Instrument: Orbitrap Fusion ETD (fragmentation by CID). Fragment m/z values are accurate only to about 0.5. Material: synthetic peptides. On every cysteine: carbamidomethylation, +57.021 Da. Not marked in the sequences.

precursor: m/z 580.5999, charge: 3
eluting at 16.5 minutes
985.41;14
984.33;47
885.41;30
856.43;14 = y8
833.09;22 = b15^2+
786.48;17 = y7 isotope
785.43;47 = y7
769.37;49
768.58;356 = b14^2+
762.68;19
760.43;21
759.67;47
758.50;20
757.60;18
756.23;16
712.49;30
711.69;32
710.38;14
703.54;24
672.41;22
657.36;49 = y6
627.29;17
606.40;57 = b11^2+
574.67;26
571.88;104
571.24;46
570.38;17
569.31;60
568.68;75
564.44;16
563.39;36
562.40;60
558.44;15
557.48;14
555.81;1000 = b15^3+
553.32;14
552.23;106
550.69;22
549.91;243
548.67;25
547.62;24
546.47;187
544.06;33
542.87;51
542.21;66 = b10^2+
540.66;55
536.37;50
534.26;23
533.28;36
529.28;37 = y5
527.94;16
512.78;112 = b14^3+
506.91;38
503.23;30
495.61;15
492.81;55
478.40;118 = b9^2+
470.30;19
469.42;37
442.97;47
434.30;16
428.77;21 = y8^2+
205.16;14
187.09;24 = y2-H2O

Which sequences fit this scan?
QEHSGSEEAQKPNLEG (near certain)